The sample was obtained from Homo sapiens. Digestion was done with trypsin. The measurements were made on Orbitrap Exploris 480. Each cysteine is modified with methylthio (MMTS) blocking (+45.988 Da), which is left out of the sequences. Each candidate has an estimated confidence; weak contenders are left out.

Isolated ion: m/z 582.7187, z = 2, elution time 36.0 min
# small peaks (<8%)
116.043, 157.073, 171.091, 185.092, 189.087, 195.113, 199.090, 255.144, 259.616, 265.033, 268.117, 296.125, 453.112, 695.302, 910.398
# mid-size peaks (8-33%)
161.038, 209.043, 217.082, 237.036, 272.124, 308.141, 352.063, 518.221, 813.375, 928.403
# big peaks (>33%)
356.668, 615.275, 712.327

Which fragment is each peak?
518.22 y4+, 615.28 y5+ +P, 308.14 y5++, 712.33 y6+ +P, 356.67 y6++, 813.38 y7+ +T, 928.40 y8+ +D, 237.04 b2+ +SC, 352.06 b3+ +D, 453.11 b4+ +T, 255.14 y2-NH3+, 695.30 y6-NH3+, 910.40 y8-H2O+, 209.04 a2+, 189.09 internal DT-CO, 195.11 internal PP, 217.08 internal DT, 265.03 internal CD

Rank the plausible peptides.
SCDTPPPCPR
Reliability: confident
Could also be: n/a

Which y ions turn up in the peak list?
y4, y5, y6, y7 and y8.

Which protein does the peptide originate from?
Immunoglobulin heavy constant gamma 3 (IGHG3, P01860), residues 119 to 128.

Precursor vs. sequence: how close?
The mass error is -0.3 ppm, as the calculated m/z is 582.7189.